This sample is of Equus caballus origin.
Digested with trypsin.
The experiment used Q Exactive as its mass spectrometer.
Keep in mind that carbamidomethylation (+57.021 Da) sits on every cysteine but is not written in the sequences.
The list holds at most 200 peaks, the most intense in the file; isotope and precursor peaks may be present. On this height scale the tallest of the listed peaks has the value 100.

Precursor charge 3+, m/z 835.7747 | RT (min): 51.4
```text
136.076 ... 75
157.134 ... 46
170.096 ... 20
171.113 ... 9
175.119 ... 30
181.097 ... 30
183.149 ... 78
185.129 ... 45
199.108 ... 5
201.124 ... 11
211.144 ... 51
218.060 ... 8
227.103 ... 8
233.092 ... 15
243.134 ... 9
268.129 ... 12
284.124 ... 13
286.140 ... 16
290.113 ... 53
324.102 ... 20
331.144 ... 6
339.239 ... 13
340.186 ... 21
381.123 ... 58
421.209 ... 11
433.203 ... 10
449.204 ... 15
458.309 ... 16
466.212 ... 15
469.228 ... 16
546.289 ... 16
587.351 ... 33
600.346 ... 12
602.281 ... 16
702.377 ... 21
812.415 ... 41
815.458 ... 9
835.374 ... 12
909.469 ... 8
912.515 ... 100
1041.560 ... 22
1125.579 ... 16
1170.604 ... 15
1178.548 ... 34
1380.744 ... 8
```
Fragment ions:
y8	912.515
a2	157.134
b2	185.129
y5	587.351
y1	175.119
y9	1041.560
y6	702.377
internal-LEP	340.186
y4	458.309
internal-EPLE	469.228
b11	1125.579
y10	1170.604
internal-GEP	284.124
internal-PLK	339.239
y7	815.458
y12	1380.744
First choice: ALEPLKGTEGEPLEEPLDEALVR
Conf.: good
Could also be: none found
Modified residues: none
Molecular formula: C110H181N27O39
Share of listed intensity explained: 39%
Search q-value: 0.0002
From protein: Ubiquitin-like modifier-activating enzyme 7 (UBA7, F7CFS8)
Protein positions: 325-347
Observed mass: 2504.302 Da
Order taken from the database: A1-L2, E3-E11, P12-L13, A20-V22
Looks chimeric with: YCGLPGEYWLGNDK (2+), giving b2 324.102, b3 381.123, y4 433.203, y5 546.289, y10 1178.548